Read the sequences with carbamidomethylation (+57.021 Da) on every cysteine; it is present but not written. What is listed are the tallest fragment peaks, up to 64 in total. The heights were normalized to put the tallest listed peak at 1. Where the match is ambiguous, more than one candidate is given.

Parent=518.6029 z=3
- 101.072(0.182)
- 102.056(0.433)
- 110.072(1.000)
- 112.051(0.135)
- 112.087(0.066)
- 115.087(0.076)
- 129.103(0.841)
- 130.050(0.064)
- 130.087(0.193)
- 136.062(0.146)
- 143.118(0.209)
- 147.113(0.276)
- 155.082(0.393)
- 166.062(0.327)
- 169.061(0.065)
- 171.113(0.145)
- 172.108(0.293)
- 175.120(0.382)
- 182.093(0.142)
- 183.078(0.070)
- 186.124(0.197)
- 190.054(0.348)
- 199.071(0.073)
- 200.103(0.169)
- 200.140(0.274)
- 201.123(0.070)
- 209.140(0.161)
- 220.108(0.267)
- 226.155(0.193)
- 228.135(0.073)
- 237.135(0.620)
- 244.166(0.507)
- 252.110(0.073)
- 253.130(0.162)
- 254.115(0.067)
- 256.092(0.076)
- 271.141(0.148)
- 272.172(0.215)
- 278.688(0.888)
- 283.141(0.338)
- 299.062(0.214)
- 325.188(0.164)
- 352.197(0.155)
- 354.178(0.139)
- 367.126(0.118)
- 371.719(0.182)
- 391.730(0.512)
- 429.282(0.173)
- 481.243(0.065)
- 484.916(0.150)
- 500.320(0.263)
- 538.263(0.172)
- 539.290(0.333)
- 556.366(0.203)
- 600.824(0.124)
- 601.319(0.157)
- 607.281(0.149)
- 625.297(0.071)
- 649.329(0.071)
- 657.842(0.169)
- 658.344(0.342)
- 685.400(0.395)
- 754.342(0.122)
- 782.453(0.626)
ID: QAAVEGSEPGQAGKPK
Conf.: near certain
Modifications: none; Molecular formula: C65H108N20O24; Monoisotopic mass: 1552.7845 Da; Bonds covered: 8 of 15; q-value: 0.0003; Organism: Neurospora crassa; Measured neutral mass: 1552.787 Da; Residues whose order the peaks leave open: Q1-A2, V4-E8, G10-Q11, G13-K14
Ions assigned: 147.11 = y1, 244.17 = y2, 429.28 = y4, 500.32 = y5, 685.40 = y7, 782.45 = y8, 391.73 = y8^2+, 200.10 = b2, 271.14 = b3, 129.10 = y1-H2O, 130.09 = y1-NH3, 226.16 = y2-H2O, 182.09 = b2-H2O, 183.08 = b2-NH3, 253.13 = b3-H2O, 254.12 = b3-NH3, 352.20 = b4-H2O, 481.24 = b5-H2O, 538.26 = b6-H2O, 625.30 = b7-H2O, 754.34 = b8-H2O, 101.07 = a1, 172.11 = a2, 283.14 = int(PGQ), 354.18 = int(PGQA), 102.06 = imm(E)

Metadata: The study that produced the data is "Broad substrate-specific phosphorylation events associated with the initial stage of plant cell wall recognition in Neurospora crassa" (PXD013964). Organism: Neurospora crassa. Experimental condition: strain: FGSC 2489; genotype: wild type; medium: Vogel's salts, pre-grown on 2% sucrose; treatment: D-xylose; dose: 2 mM; time: 2 minute. The proteins had been digested by trypsin. Run on Q Exactive.